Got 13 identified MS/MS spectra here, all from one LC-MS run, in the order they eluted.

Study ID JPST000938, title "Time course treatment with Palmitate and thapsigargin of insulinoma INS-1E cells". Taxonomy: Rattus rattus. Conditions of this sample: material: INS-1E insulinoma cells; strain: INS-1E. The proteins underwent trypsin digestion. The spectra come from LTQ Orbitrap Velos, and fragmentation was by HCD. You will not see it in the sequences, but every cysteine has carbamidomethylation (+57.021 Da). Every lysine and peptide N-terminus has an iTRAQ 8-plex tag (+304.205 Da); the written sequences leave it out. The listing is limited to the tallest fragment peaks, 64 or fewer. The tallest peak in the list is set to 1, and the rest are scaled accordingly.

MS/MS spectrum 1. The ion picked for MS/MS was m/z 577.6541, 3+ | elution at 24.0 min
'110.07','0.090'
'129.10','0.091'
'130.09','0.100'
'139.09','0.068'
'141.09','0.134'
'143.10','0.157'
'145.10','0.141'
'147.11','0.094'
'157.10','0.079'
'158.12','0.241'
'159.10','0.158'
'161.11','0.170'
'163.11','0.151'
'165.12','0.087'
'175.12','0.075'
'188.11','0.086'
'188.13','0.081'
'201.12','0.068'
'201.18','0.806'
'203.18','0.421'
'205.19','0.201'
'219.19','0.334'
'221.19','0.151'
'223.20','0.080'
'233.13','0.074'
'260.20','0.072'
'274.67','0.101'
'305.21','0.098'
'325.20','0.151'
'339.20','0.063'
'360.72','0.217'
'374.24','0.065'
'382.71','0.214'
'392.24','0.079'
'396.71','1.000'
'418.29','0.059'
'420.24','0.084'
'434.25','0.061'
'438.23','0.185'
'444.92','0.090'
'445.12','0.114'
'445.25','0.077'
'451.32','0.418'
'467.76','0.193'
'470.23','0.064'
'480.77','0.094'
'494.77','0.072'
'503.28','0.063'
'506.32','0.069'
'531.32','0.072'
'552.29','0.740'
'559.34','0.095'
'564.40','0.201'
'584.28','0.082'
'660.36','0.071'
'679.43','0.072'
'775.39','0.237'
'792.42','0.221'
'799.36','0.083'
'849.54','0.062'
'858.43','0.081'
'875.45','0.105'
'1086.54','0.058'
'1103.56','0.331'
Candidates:
1) SREDM(ox)IDIK 0.99
Precursor mass error: -5.1 ppm
Precursor neutral mass: 1729.940 Da
Residues whose order the peaks leave open: none
Assigned peaks:
274.67: b2++
305.21: whole tag
339.20: b3++
392.24: b1
396.71: b4++
451.32: y1
470.23: b5++
531.32: b2-NH3
564.40: y2
584.28: b7++
660.36: b3-NH3
679.43: y3
775.39: b4-NH3
792.42: b4
875.45: b5-CH4SO
1103.56: b7-CH4SO

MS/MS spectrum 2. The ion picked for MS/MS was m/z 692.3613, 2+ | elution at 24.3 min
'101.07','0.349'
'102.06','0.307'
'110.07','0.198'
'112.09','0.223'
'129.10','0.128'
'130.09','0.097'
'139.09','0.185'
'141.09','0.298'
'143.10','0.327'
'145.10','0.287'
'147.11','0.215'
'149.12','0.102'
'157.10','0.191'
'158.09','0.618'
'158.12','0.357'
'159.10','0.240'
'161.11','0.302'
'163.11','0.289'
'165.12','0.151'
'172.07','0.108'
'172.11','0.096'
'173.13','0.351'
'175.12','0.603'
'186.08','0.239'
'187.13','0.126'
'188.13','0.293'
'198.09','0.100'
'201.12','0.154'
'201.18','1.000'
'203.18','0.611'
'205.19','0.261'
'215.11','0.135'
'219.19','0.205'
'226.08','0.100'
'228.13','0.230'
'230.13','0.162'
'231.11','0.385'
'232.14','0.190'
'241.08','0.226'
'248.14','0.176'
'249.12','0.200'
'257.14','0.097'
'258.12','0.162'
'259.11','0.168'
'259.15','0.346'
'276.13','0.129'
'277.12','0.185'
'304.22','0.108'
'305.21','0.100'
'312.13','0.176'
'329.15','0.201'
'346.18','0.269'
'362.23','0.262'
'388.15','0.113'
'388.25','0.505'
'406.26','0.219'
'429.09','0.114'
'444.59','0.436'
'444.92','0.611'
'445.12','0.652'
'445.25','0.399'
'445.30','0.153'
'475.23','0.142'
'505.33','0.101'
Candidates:
1) TVQFEENGR 0.99
Precursor mass error: -1.2 ppm
Precursor neutral mass: 1382.708 Da
Residues whose order the peaks leave open: Q3-E5
Assigned peaks:
101.07: imm. Q
102.06: imm. E
112.09: imm. R-NH3
158.09: y1-NH3
175.12: y1
215.11: y2-NH3
232.14: y2
305.21: whole tag
329.15: y3-NH3
346.18: y3
406.26: b1
475.23: y4
505.33: b2

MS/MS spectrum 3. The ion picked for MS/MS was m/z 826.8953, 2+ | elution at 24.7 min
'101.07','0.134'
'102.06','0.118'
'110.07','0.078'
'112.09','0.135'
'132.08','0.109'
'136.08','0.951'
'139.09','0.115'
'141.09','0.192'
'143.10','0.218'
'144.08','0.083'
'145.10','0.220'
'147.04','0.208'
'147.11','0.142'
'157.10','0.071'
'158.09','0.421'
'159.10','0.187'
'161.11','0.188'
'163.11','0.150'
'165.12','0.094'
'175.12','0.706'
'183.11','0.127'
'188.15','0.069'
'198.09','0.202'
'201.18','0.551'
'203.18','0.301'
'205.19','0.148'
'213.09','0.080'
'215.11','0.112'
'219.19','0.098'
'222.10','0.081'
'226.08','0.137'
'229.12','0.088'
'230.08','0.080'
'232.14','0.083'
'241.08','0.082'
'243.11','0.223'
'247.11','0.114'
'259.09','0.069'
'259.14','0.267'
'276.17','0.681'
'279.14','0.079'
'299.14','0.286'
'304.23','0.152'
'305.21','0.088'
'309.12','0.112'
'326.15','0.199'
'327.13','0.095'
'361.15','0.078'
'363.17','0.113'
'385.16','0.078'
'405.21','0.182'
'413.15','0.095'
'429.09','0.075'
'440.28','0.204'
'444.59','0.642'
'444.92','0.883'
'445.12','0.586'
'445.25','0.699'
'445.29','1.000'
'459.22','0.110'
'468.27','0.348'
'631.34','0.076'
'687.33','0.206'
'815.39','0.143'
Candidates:
1) YYM(ox)NQVEETR 0.99
Precursor mass error: -3.5 ppm
Precursor neutral mass: 1651.776 Da
Residues whose order the peaks leave open: M3-E7
Assigned peaks:
101.07: imm. Q
102.06: imm. E
112.09: imm. R-NH3
136.08: imm. Y
158.09: y1-NH3
175.12: y1
259.14: y2-NH3
276.17: y2
305.21: whole tag
405.21: y3
440.28: a1
468.27: b1
631.34: b2

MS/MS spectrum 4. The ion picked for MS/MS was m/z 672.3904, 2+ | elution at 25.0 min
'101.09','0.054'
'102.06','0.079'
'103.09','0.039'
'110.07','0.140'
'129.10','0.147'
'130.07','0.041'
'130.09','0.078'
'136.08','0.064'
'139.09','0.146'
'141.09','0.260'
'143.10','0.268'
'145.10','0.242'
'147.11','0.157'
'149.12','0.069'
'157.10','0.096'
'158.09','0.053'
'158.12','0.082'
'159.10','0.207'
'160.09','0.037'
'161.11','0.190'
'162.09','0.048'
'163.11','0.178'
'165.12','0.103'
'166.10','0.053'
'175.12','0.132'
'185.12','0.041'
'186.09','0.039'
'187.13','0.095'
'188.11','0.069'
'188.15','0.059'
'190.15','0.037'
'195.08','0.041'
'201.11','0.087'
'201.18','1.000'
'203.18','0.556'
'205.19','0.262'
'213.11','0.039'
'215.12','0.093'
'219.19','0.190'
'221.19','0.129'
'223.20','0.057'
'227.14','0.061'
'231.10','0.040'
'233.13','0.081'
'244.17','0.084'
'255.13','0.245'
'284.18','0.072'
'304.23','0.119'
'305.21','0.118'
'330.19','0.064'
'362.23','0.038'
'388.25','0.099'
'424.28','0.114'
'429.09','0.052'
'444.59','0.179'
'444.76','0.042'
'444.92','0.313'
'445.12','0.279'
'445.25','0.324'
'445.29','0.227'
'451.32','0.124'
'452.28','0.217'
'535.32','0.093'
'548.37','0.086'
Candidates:
1) GGEFTPK 0.90
Precursor mass error: -3.3 ppm
Precursor neutral mass: 1342.766 Da
Residues whose order the peaks leave open: G2-T5
Assigned peaks:
102.06: imm. E
305.21: whole tag
362.23: b1
451.32: y1
548.37: y2

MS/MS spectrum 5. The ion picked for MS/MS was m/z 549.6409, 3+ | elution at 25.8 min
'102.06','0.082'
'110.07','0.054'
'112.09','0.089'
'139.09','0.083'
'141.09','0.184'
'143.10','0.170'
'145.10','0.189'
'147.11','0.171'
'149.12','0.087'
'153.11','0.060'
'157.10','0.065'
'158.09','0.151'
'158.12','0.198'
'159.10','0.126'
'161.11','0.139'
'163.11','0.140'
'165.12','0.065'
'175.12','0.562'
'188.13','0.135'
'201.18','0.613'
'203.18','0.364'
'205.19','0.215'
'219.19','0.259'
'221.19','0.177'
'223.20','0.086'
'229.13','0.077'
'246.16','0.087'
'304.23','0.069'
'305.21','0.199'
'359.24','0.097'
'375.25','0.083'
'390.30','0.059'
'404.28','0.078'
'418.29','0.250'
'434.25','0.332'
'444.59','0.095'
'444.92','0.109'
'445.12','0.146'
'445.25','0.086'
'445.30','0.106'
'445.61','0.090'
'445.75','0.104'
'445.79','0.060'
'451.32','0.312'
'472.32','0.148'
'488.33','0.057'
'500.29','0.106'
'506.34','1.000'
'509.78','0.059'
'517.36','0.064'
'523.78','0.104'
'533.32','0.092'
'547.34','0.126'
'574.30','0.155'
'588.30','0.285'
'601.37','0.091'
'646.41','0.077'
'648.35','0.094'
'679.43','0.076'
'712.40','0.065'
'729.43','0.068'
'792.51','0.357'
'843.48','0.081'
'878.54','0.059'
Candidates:
1) EVDRNQELLAR 0.99
Precursor mass error: -2.8 ppm
Precursor neutral mass: 1645.901 Da
Residues whose order the peaks leave open: R4-N5
Assigned peaks:
102.06: imm. E
112.09: imm. R-NH3
158.09: y1-NH3
175.12: y1
229.13: y2-NH3
246.16: y2
305.21: whole tag
359.24: y3
434.25: b1
472.32: y4
500.29: y8++
523.78: b6++
533.32: b2
588.30: b7++
601.37: y5
648.35: b3
712.40: y6-NH3
729.43: y6

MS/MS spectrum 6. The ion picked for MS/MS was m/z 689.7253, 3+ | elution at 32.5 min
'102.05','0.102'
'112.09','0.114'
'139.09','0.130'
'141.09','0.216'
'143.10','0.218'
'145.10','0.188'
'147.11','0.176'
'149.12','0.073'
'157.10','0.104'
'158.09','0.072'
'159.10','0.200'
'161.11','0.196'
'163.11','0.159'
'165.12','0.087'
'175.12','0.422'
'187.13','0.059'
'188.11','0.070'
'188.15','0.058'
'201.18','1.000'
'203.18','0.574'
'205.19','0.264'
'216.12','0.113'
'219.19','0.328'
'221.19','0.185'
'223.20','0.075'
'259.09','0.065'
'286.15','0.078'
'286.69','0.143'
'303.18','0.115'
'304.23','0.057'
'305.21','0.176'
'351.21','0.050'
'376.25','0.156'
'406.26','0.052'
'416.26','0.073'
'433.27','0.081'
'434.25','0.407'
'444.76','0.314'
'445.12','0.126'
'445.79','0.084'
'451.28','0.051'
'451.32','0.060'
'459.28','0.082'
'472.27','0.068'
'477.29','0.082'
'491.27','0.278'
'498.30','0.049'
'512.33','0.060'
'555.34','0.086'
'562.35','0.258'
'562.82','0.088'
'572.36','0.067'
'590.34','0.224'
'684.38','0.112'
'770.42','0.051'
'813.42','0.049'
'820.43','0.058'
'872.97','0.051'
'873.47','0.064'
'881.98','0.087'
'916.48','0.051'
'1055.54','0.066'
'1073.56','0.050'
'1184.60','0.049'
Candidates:
1) EKEELEEIRQR 0.99
Precursor mass error: -2.0 ppm
Precursor neutral mass: 2066.154 Da
Residues whose order the peaks leave open: K2-E3, L5-E6
Assigned peaks:
102.05: imm. E
112.09: imm. R-NH3
158.09: y1-NH3
175.12: y1
286.15: y2-NH3
286.69: y4++
303.18: y2
305.21: whole tag
351.21: y5++
406.26: a1
434.25: b1
459.28: y3
472.27: y7++
498.30: b3++
555.34: y4-NH3
562.82: b4++
572.36: y4
684.38: y5-NH3
813.42: y6-NH3
1055.54: y8-NH3
1184.60: y9-NH3

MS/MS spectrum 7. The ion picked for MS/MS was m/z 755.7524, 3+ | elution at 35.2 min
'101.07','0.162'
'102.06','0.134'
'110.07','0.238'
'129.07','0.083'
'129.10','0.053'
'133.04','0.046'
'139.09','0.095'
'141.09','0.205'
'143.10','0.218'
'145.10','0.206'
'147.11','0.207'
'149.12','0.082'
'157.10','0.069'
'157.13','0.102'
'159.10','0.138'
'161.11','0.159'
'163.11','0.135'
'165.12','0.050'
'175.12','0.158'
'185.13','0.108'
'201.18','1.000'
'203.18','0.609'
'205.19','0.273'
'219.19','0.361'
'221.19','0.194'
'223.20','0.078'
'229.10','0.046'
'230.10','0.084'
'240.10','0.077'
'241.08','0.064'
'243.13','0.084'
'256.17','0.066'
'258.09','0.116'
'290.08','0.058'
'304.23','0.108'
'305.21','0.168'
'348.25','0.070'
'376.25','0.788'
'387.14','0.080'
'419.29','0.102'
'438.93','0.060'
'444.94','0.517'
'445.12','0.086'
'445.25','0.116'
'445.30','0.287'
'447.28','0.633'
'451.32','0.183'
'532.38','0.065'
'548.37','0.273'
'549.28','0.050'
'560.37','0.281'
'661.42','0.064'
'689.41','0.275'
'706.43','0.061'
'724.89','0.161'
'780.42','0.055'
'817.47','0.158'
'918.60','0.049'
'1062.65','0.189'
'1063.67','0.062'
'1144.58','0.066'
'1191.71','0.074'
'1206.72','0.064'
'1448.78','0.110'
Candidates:
1) AALEQPCEGSLTRPK 0.99
Precursor mass error: -2.4 ppm
Precursor neutral mass: 2264.235 Da
Residues whose order the peaks leave open: P6-C7, G9-S10, L11-R13
Assigned peaks:
101.07: imm. Q
102.06: imm. E
133.04: imm. C(cam)
305.21: whole tag
348.25: a1
376.25: b1
387.14: PCE internal
419.29: a2
447.28: b2
451.32: y1
532.38: a3
548.37: y2
560.37: b3
661.42: a4
689.41: b4
724.89: y10++
780.42: y11-NH3++
817.47: b5
918.60: y5
1062.65: y7
1063.67: y7 iso1
1191.71: y8
1448.78: y10

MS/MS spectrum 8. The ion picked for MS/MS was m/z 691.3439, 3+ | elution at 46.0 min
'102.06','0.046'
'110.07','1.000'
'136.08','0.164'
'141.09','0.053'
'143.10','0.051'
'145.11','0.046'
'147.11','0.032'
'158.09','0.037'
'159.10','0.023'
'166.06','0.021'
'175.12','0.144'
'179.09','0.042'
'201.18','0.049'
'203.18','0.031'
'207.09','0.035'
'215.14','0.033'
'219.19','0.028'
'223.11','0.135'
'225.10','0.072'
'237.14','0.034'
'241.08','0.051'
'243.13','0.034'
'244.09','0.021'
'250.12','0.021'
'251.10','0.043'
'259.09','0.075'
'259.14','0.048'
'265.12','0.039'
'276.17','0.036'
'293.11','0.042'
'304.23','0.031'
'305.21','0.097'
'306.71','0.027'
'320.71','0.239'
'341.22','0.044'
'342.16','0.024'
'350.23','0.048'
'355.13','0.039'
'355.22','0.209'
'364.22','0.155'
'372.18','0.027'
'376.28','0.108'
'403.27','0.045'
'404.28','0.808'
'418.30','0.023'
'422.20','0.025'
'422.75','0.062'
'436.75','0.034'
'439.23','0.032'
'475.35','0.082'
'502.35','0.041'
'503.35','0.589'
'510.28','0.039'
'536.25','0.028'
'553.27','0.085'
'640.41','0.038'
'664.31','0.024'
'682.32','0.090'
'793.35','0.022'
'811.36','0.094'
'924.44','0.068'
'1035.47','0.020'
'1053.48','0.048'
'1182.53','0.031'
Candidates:
1) VVHSYEELEENYTR 0.99
Precursor mass error: -3.2 ppm
Precursor neutral mass: 2071.010 Da
Residues whose order the peaks leave open: none
Assigned peaks:
102.06: imm. E
110.07: imm. H
136.08: imm. Y
158.09: y1-NH3
175.12: y1
207.09: HS-H2O internal
215.14: EL-CO internal
223.11: SY-CO internal
225.10: HS internal
237.14: VH internal
241.08: EE-H2O internal
243.13: EL internal
244.09: EN internal
251.10: SY internal
259.09: EE internal
259.14: y2-NH3
265.12: YT internal
276.17: y2
293.11: YE internal
305.21: whole tag
320.71: b3++
355.22: b4-H2O++
364.22: b4++
372.18: EEL internal
376.28: a1
404.28: b1
422.20: y3-NH3
436.75: b5-H2O++
439.23: y3
475.35: a2
503.35: b2
510.28: b6++
536.25: y4-NH3
553.27: y4
640.41: b3
664.31: y5-H2O
682.32: y5
793.35: y6-H2O
811.36: y6
924.44: y7
1035.47: y8-H2O
1053.48: y8
1182.53: y9

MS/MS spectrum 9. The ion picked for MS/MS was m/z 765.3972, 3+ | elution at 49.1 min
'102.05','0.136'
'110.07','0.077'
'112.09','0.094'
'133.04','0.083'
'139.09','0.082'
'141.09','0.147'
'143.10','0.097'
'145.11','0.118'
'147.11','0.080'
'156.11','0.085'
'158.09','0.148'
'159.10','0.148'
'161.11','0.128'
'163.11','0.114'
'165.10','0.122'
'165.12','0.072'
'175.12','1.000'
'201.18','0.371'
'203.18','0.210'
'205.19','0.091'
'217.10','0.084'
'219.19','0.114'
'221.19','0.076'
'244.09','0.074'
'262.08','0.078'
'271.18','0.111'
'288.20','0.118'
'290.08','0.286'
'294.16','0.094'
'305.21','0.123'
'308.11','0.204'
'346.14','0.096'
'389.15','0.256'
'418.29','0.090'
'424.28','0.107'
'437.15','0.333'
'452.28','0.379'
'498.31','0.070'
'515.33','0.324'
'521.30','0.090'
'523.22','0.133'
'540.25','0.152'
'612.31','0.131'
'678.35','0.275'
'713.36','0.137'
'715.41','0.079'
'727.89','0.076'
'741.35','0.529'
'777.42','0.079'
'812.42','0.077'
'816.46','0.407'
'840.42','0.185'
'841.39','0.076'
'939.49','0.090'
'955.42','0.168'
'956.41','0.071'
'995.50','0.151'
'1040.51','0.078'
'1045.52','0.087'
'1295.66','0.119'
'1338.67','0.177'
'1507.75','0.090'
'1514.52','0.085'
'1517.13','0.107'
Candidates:
1) FCEVVPGRNDTAENLLR 0.99
Precursor mass error: -4.1 ppm
Precursor neutral mass: 2293.170 Da
Residues whose order the peaks leave open: P6-R8, N9-D10, A12-E13, N14-L15
Assigned peaks:
102.05: imm. E
112.09: imm. R-NH3
133.04: imm. C(cam)
158.09: y1-NH3
175.12: y1
244.09: EN internal
262.08: CE-CO internal
271.18: y2-NH3
288.20: y2
290.08: CE internal
305.21: whole tag
389.15: CEV internal
424.28: a1
452.28: b1
498.31: y4-NH3
515.33: y4
540.25: PGRND internal
612.31: b2
678.35: y12++
713.36: a3
715.41: y6
727.89: y13++
741.35: b3
777.42: y14++
812.42: a4
816.46: y7
840.42: b4
939.49: b5
1045.52: y9
1338.67: y12-NH3

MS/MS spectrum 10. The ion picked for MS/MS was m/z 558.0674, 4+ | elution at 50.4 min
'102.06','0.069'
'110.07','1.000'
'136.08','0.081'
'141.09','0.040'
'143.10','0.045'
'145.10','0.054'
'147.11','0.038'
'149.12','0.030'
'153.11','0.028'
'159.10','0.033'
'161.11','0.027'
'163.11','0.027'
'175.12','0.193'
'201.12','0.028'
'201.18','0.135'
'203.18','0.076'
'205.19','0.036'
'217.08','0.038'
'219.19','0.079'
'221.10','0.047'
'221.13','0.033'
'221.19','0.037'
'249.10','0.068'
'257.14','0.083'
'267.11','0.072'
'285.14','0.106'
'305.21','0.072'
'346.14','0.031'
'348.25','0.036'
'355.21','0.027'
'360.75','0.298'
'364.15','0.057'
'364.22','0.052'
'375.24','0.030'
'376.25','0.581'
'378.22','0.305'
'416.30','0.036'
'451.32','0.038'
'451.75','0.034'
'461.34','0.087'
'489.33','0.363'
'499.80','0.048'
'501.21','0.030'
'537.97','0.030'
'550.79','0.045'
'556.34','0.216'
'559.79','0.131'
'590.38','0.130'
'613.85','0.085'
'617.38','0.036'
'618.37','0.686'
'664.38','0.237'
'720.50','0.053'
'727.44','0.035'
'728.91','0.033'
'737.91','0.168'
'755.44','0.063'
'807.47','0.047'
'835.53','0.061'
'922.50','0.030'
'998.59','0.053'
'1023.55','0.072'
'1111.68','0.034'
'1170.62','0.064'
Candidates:
1) ALEHFTDLYDIKR 0.99
Precursor mass error: -0.4 ppm
Precursor neutral mass: 2228.240 Da
Residues whose order the peaks leave open: I11-K12
Assigned peaks:
102.06: imm. E
110.07: imm. H
136.08: imm. Y
175.12: y1
217.08: TD internal
249.10: EH-H2O internal
257.14: HF-CO internal
267.11: EH internal
285.14: HF internal
305.21: whole tag
346.14: FTD-H2O internal
348.25: a1
360.75: y3++
364.15: FTD internal
376.25: b1
378.22: b4++
451.75: b5++
461.34: a2
489.33: b2
499.80: y5++
501.21: HFTD internal
537.97: y10+++
550.79: b7-H2O++
556.34: y6++
559.79: b7++
590.38: a3
613.85: y7++
618.37: b3
664.38: y8++
720.50: y3
727.44: a4
728.91: y9-H2O++
737.91: y9++
755.44: b4
835.53: y4
998.59: y5
1111.68: y6

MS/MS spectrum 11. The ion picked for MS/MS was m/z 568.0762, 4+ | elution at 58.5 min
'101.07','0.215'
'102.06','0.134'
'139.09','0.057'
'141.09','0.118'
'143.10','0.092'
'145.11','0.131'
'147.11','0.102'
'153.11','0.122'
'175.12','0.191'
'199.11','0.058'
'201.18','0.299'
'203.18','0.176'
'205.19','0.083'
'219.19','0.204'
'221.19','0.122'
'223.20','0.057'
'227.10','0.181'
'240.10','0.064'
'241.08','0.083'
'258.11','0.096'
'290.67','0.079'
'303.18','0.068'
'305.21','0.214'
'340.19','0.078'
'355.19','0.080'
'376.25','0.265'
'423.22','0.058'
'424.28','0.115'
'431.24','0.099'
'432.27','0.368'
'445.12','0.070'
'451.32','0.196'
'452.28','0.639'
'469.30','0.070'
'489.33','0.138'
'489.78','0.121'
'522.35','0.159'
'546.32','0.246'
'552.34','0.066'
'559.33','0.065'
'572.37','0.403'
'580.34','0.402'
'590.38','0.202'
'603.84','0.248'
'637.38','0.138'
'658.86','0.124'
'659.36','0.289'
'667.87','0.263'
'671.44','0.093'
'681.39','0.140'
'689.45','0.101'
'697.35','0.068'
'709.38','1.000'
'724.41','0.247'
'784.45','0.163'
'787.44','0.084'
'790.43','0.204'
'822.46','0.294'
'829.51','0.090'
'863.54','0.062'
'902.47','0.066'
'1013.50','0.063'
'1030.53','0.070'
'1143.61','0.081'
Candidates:
1) FQELLQDLDKQQR 0.99
Precursor mass error: +3.1 ppm
Precursor neutral mass: 2268.276 Da
Residues whose order the peaks leave open: none
Assigned peaks:
101.07: imm. Q
102.06: imm. E
175.12: y1
240.10: QE-H2O internal
258.11: QE internal
303.18: y2
305.21: whole tag
424.28: a1
431.24: y3
432.27: y4++
452.28: b1
489.78: y5++
546.32: y6++
552.34: a2
580.34: b2
603.84: y7++
658.86: y8-H2O++
659.36: y8-NH3++
667.87: y8++
681.39: a3
709.38: b3
724.41: y9++
822.46: b4
863.54: y4
Likely interfering peptide: ALTVPELTQQVFDAK (4+, m/z 567.83): y1 451.32, b2 489.33, y2 522.35, b3 590.38, y3 637.38, b4 689.45, y4 784.45

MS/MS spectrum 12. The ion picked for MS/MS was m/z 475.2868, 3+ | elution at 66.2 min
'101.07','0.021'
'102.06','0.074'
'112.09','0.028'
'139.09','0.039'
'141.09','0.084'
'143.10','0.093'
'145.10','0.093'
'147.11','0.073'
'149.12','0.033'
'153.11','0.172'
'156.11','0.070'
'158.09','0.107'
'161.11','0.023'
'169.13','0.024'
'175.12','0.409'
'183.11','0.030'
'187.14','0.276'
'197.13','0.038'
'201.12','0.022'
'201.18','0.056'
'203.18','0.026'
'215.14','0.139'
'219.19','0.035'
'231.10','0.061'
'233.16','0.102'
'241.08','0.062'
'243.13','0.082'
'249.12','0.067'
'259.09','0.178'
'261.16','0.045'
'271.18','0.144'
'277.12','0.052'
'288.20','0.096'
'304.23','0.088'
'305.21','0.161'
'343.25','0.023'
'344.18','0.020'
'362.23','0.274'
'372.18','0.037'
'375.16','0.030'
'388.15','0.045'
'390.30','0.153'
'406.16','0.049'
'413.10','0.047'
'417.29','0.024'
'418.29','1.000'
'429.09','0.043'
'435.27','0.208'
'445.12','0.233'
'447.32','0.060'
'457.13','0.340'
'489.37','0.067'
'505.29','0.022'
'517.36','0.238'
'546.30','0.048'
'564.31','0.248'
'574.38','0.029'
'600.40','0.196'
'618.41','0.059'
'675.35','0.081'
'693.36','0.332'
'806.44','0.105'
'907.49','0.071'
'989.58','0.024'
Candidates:
1) LVTLEEFLR 0.99
Precursor mass error: -0.2 ppm
Precursor neutral mass: 1422.839 Da
Residues whose order the peaks leave open: none
Assigned peaks:
102.06: imm. E
112.09: imm. R-NH3
158.09: y1-NH3
175.12: y1
183.11: VT-H2O internal
187.14: TL-CO internal
197.13: TL-H2O internal
201.12: VT internal
215.14: TL internal
231.10: EE-CO internal
233.16: FL-CO internal
241.08: EE-H2O internal
243.13: LE internal
249.12: EF-CO internal
259.09: EE internal
261.16: FL internal
271.18: y2-NH3
277.12: EF internal
288.20: y2
305.21: whole tag
344.18: TLE internal
372.18: LEE internal
388.15: EEF-H2O internal
390.30: a1
406.16: EEF internal
418.29: b1
435.27: y3
489.37: a2
517.36: b2
546.30: y4-H2O
564.31: y4
600.40: b3-H2O
618.41: b3
675.35: y5-H2O
693.36: y5
806.44: y6
907.49: y7
989.58: b6

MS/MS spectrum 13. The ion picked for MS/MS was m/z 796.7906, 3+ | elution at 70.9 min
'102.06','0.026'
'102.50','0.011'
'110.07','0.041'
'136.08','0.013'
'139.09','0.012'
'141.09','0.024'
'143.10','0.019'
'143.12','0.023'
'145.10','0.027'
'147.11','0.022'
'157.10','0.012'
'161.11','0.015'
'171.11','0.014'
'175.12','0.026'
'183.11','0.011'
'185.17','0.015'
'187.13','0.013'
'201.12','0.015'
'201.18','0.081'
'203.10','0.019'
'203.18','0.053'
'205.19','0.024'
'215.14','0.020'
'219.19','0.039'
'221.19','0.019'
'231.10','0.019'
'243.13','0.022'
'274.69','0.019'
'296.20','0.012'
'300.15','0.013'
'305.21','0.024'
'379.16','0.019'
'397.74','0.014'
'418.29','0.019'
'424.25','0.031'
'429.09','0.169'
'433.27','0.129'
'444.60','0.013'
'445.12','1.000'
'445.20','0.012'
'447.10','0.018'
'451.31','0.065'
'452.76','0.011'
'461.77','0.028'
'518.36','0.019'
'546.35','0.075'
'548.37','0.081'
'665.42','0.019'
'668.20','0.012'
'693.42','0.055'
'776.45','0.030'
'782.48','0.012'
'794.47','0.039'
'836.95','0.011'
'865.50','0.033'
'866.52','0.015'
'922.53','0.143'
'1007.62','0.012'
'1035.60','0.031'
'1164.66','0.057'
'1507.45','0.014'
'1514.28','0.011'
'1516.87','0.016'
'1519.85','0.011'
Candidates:
1) QLFTAGLELVTEFSPK 0.99
Precursor mass error: -2.6 ppm
Precursor neutral mass: 2387.350 Da
Residues whose order the peaks leave open: L9-S14
Assigned peaks:
102.06: imm. E
274.69: y2++
300.15: GLE internal
305.21: whole tag
433.27: b1
451.31: y1
518.36: a2
546.35: b2
548.37: y2
665.42: a3
693.42: b3
776.45: b4-H2O
794.47: b4
865.50: b5
922.53: b6
1007.62: a7
1035.60: b7
1164.66: b8